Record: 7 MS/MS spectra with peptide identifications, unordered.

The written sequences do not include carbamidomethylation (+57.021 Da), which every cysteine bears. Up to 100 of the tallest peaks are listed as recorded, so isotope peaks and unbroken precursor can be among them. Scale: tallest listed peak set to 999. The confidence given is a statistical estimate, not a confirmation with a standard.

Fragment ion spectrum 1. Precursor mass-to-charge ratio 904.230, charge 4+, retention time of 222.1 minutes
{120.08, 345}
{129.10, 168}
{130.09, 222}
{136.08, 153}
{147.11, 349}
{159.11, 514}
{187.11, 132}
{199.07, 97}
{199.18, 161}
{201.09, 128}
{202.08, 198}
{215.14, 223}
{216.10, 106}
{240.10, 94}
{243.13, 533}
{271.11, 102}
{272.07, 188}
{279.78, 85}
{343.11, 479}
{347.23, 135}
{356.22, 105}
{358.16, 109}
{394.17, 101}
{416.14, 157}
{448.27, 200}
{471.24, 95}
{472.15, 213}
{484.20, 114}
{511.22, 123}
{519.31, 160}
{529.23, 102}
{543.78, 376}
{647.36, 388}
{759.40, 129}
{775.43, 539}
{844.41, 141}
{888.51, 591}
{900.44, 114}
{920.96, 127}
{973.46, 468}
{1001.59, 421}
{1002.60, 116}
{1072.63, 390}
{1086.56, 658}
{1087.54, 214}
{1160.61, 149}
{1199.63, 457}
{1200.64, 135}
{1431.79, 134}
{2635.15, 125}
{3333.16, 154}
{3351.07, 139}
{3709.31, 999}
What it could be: {"SVSQAQKDELILEGNDIELVSNSAALIQQATTVK selected as M+1": "90%"}
Calculated mass: 3611.8894 Da | Intensity explained: 64% | Cleavages seen: 16 of 33 | Protein: Large ribosomal subunit protein uL6 (RPL9, P32969) | Species: Homo sapiens
Fragment matches: {"129.10": "y1-H2O", "130.09": "y1-NH3", "147.11": "y1", "159.11": "a2", "187.11": "b2", "202.08": "SN internal", "215.14": "EL-CO internal", "216.10": "SQ internal", "243.13": "EL internal", "347.23": "y3", "356.22": "ELI internal", "416.14": "EGND internal", "448.27": "y4", "471.24": "DELI internal", "519.31": "y5", "543.78": "b10²⁺", "647.36": "y6", "775.43": "y7", "844.41": "b8", "888.51": "y8", "920.96": "b17²⁺", "973.46": "b9", "1001.59": "y9", "1002.60": "y9+i", "1072.63": "y10", "1086.56": "b10", "1199.63": "b11", "1200.64": "b11+i", "1431.79": "y14"}

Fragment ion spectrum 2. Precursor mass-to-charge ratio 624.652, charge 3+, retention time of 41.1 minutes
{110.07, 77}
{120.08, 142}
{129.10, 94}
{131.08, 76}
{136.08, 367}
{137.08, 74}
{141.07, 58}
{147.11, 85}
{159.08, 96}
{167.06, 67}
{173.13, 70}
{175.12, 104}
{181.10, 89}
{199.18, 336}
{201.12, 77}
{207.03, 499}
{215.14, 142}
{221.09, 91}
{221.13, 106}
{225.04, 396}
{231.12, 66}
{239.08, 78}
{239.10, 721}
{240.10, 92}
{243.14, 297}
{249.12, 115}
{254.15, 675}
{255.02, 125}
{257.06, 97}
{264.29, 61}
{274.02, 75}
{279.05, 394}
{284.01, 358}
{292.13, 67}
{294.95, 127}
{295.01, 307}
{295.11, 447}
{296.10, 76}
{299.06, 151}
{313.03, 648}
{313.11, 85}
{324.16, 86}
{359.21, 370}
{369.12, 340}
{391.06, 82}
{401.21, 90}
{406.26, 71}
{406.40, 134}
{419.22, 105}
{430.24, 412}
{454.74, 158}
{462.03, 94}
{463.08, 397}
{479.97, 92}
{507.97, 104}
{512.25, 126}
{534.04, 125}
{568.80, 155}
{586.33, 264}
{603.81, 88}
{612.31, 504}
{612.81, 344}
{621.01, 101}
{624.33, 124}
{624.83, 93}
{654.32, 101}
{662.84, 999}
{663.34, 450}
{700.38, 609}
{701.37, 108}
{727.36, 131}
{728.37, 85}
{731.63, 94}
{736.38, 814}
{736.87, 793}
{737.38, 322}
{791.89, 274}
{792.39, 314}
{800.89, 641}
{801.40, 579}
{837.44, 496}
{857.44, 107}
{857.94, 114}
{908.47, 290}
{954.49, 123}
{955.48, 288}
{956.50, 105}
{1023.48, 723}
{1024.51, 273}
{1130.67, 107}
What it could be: {"GTIEFTSIDAHNGVAPSR": "99%"}
Calculated mass: 1870.9173 Da | Intensity explained: 55% | Cleavages seen: 14 of 17 | Protein: Serine/threonine-protein kinase VRK1 (VRK1, Q99986) | Species: Homo sapiens
Fragment matches: {"110.07": "Imm-H", "120.08": "Imm-F", "131.08": "a2", "141.07": "b2-H2O", "159.08": "b2", "173.13": "SI-CO internal", "175.12": "y1", "201.12": "SI internal", "215.14": "TI internal", "221.13": "FT-CO internal", "231.12": "FT-H2O internal", "243.14": "IE internal", "249.12": "FT internal", "254.15": "b3-H2O", "359.21": "y3", "401.21": "b4", "419.22": "y8²⁺", "430.24": "y4", "454.74": "y9²⁺", "512.25": "y10²⁺", "568.80": "y11²⁺", "586.33": "y6", "603.81": "y12-NH3²⁺", "612.31": "y12²⁺", "612.81": "y12²⁺+i", "654.32": "y13-NH3²⁺", "662.84": "y13²⁺", "663.34": "y13²⁺+i", "700.38": "y7", "727.36": "y14-H2O²⁺", "736.38": "y14²⁺", "736.87": "y14²⁺+i", "737.38": "y14²⁺+2i", "791.89": "y15-H2O²⁺", "792.39": "y15-NH3²⁺", "800.89": "y15²⁺", "801.40": "y15²⁺+i", "837.44": "y8", "857.44": "y16²⁺", "857.94": "y16²⁺+i", "908.47": "y9"}

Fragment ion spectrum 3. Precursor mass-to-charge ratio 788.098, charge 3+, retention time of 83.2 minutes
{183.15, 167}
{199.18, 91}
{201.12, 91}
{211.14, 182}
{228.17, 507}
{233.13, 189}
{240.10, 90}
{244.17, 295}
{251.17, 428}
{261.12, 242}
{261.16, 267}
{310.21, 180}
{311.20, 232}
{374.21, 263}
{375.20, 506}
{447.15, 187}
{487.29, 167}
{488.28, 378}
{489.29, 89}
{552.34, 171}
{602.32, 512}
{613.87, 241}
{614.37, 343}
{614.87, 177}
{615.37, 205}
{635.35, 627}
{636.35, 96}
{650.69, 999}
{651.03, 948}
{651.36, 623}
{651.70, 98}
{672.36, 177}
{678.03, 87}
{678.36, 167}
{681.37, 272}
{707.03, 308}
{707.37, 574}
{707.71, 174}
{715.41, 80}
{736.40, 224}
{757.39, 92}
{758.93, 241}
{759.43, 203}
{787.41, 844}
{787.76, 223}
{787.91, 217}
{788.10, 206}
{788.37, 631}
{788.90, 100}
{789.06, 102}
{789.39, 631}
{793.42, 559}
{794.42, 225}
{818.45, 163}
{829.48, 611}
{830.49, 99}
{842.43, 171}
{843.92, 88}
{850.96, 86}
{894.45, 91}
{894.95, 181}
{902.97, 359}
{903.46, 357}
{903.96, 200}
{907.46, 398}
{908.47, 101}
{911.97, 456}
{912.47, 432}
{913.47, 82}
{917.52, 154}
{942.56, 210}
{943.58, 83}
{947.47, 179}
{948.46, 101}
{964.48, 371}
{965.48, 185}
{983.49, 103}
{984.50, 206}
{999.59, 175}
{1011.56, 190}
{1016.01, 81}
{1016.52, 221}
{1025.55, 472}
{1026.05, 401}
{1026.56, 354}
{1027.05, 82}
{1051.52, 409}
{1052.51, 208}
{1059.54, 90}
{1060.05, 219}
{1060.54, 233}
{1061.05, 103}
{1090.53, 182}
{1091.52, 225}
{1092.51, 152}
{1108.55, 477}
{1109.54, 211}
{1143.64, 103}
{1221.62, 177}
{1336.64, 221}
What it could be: {"RRVKPYIIDLGSGNGTFLNNK": "90%"}
Calculated mass: 2361.2917 Da | Intensity explained: 37% | Cleavages seen: 14 of 20 | Protein: Smad nuclear-interacting protein 1 (SNIP1, Q8TAD8) | Species: Homo sapiens
Fragment matches: {"261.16": "y2", "310.21": "b5-H2O²⁺", "374.21": "PYI internal", "375.20": "y3", "487.29": "PYII internal", "488.28": "y4", "489.29": "y4+i", "602.32": "y12-H2O²⁺", "635.35": "y5", "636.35": "y5+i", "715.41": "PYIIDL internal", "736.40": "y6", "793.42": "y7", "794.42": "y7+i", "902.97": "y17-H2O²⁺", "907.46": "y8", "908.47": "y8+i", "911.97": "y17²⁺", "912.47": "y17²⁺+i", "947.47": "y9-NH3", "948.46": "y9-NH3+i", "964.48": "y9", "965.48": "y9+i", "1025.55": "y19²⁺", "1026.05": "y19²⁺+i", "1026.56": "y19²⁺+2i", "1027.05": "y19²⁺+3i", "1051.52": "y10", "1090.53": "y11-H2O", "1091.52": "y11-NH3", "1108.55": "y11", "1221.62": "y12", "1336.64": "y13"}

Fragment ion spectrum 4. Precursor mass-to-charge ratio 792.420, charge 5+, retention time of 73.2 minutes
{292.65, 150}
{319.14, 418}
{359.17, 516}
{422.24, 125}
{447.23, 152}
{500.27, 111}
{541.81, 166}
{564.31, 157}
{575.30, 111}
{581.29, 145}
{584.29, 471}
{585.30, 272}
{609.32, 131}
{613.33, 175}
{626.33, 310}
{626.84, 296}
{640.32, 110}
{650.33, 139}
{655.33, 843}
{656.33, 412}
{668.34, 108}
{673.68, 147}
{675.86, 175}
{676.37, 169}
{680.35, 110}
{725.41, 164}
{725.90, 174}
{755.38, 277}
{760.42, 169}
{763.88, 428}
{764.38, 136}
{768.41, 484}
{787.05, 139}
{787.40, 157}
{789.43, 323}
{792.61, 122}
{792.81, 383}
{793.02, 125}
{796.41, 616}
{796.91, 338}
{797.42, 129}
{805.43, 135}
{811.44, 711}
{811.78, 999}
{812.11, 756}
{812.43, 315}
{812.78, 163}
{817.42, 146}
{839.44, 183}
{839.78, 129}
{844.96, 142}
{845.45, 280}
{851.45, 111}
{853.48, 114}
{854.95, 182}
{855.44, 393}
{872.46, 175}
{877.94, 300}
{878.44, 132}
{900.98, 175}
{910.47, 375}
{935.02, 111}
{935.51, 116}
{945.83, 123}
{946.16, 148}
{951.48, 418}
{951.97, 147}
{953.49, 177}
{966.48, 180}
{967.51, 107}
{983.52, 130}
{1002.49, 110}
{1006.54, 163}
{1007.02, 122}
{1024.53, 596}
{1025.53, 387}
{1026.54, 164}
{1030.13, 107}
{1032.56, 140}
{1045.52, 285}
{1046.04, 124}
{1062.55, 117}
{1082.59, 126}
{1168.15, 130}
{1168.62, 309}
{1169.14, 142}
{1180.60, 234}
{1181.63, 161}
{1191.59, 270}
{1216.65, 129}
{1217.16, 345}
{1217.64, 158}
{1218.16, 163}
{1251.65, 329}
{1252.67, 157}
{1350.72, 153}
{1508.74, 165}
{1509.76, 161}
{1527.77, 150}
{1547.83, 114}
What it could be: {"VCVLAHHFGKEFTPPVQAAYQKVVAGVANALAHKYH": "99%"}
Calculated mass: 3957.0625 Da | Intensity explained: 55% | Cleavages seen: 23 of 35 | Protein: Hemoglobin subunit beta (HBB, P68871) | Species: Homo sapiens
Fragment matches: {"292.65": "y4²⁺", "319.14": "y2", "359.17": "b3", "422.24": "PPVQ internal", "447.23": "y3", "564.31": "PPVQAA internal", "575.30": "b10²⁺", "584.29": "y4", "585.30": "y4+i", "626.33": "y12²⁺", "655.33": "y5", "656.33": "y5+i", "673.68": "b18³⁺", "675.86": "y13²⁺", "676.37": "y13²⁺+i", "680.35": "b6", "725.41": "y14²⁺", "725.90": "y14²⁺+i", "755.38": "b13-NH3²⁺", "763.88": "b13²⁺", "764.38": "b13²⁺+i", "768.41": "y6", "811.44": "y23³⁺", "811.78": "y23³⁺+i", "812.11": "y23³⁺+2i", "817.42": "b7", "839.44": "y7", "844.96": "y16-NH3²⁺", "853.48": "y16²⁺", "910.47": "b16²⁺", "935.02": "y17²⁺", "945.83": "b26³⁺", "946.16": "b26³⁺+i", "953.49": "y8", "1024.53": "y9", "1025.53": "y9+i", "1045.52": "b19²⁺", "1168.15": "y22²⁺", "1180.60": "y11", "1216.65": "y23²⁺", "1217.16": "y23²⁺+i", "1251.65": "y12", "1350.72": "y13", "1508.74": "b13-H2O"}

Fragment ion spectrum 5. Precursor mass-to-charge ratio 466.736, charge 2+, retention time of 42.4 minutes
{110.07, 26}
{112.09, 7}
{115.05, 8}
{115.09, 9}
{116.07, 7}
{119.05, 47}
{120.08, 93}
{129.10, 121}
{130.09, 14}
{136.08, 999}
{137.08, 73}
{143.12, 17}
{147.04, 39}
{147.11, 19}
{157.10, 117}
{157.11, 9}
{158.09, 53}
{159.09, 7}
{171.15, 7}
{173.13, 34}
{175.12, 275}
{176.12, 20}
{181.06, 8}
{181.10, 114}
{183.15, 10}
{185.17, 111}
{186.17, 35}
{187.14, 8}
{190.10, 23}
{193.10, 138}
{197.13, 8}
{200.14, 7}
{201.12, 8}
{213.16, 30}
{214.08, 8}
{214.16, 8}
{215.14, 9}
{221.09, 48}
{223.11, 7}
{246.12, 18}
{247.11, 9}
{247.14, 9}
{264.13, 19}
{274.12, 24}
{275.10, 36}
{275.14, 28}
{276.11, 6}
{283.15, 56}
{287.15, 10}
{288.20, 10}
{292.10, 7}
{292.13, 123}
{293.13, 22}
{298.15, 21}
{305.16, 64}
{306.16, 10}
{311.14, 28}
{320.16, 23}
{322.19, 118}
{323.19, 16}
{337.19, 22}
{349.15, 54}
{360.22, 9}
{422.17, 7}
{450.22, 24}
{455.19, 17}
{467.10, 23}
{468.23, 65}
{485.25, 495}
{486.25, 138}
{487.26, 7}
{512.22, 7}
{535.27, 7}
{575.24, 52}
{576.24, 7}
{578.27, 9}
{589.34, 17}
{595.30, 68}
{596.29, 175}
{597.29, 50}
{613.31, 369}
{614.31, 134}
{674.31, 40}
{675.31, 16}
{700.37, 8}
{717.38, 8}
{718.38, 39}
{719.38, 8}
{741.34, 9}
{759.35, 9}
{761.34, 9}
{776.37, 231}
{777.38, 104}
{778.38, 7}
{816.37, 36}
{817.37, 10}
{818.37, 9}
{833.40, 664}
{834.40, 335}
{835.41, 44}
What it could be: {"VGYQYFR": "99%"}
Calculated mass: 931.4552 Da | Intensity explained: 82% | Cleavages seen: 6 of 6 | Protein: Complement component C6 (C6, P13671) | Species: Homo sapiens
Fragment matches: {"112.09": "Imm-R-NH3", "120.08": "Imm-F", "129.10": "a2", "136.08": "Imm-Y", "137.08": "Imm-Y+i", "157.10": "b2", "157.11": "y1-H2O", "158.09": "y1-NH3", "175.12": "y1", "176.12": "y1+i", "193.10": "GY-CO internal", "221.09": "GY internal", "264.13": "YQ-CO internal", "283.15": "YF-CO internal", "292.13": "YQ internal", "293.13": "YQ internal+i", "305.16": "y2-NH3", "306.16": "y2-NH3+i", "311.14": "YF internal", "320.16": "b3", "322.19": "y2", "323.19": "y2+i", "349.15": "GYQ internal", "455.19": "YQY internal", "485.25": "y3", "486.25": "y3+i", "487.26": "y3+2i", "512.22": "GYQY internal", "595.30": "y4-H2O", "596.29": "y4-NH3", "597.29": "y4-NH3+i", "613.31": "y4", "614.31": "y4+i", "759.35": "y5-NH3", "776.37": "y5", "777.38": "y5+i", "778.38": "y5+2i", "816.37": "y6-NH3", "817.37": "y6-NH3+i", "818.37": "y6-NH3+2i", "833.40": "y6", "834.40": "y6+i", "835.41": "y6+2i"}

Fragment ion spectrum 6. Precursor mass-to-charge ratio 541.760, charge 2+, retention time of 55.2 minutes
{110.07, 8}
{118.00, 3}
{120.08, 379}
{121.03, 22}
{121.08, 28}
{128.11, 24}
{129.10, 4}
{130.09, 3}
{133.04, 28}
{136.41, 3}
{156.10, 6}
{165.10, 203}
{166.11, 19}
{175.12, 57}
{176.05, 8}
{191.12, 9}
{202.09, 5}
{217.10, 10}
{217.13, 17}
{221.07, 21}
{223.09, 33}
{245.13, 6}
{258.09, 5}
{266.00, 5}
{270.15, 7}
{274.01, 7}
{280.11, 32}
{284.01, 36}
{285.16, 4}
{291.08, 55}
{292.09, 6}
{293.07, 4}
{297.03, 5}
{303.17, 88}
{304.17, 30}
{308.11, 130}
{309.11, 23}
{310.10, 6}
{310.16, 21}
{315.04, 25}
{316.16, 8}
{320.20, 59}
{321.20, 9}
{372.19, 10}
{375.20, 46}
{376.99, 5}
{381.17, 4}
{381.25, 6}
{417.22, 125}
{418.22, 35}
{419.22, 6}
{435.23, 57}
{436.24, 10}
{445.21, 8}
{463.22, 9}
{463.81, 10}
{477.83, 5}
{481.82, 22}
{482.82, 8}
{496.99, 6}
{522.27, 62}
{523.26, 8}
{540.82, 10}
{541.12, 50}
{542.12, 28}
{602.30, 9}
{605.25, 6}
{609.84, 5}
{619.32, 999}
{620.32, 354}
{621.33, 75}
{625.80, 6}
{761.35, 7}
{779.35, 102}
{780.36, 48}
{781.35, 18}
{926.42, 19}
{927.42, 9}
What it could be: {"RFCPFAER": "90%"}
Calculated mass: 1081.5127 Da | Intensity explained: 67% | Cleavages seen: 6 of 7 | Protein: Glutathione S-transferase omega-1 (GSTO1, P78417) | Species: Homo sapiens
Fragment matches: {"120.08": "Imm-F", "121.08": "Imm-F+i", "133.04": "Imm-C(cam)", "175.12": "y1", "217.13": "PF-CO internal", "245.13": "PF internal", "280.11": "FC-CO internal", "308.11": "FC internal", "309.11": "FC internal+i", "310.16": "y5²⁺", "316.16": "PFA internal", "375.20": "y3", "381.17": "y6-H2O²⁺", "522.27": "y4", "602.30": "y5-NH3", "619.32": "y5", "620.32": "y5+i", "621.33": "y5+2i", "779.35": "y6", "780.36": "y6+i", "926.42": "y7", "927.42": "y7+i"}

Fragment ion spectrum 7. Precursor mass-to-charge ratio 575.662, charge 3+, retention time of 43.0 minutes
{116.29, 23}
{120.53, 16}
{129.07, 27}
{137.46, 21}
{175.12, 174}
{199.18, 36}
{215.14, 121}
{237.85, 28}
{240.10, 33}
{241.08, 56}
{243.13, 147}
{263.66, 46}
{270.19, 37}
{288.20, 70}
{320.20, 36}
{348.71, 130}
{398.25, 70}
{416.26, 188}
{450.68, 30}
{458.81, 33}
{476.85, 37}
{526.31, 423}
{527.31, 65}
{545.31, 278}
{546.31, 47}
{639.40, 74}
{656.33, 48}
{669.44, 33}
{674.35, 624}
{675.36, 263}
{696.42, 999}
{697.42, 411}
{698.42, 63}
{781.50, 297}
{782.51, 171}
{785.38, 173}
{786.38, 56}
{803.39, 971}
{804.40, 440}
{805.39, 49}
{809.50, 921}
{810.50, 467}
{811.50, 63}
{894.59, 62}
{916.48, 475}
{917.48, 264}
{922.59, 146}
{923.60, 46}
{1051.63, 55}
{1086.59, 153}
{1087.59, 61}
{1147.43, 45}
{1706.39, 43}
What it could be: {"RLQQLGLLEEEQLR": "99%"}
Calculated mass: 1723.9581 Da | Intensity explained: 90% | Cleavages seen: 12 of 13 | Protein: CD209 antigen (CD209, Q9NNX6) | Species: Homo sapiens
Fragment matches: {"175.12": "y1", "215.14": "LE-CO internal", "243.13": "LE internal", "263.66": "b4²⁺", "270.19": "b2", "288.20": "y2", "320.20": "b5²⁺", "348.71": "b6²⁺", "398.25": "b3", "416.26": "y3", "526.31": "b4", "527.31": "b4+i", "545.31": "y4", "546.31": "y4+i", "639.40": "b5", "674.35": "y5", "675.36": "y5+i", "696.42": "b6", "697.42": "b6+i", "698.42": "b6+2i", "785.38": "y6-H2O", "786.38": "y6-H2O+i", "803.39": "y6", "804.40": "y6+i", "805.39": "y6+2i", "809.50": "b7", "810.50": "b7+i", "811.50": "b7+2i", "894.59": "a8", "916.48": "y7", "917.48": "y7+i", "922.59": "b8", "923.60": "b8+i", "1051.63": "b9", "1086.59": "y9", "1087.59": "y9+i"}

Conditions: The sample was sourced from Homo sapiens. Fragmentation was carried out by HCD.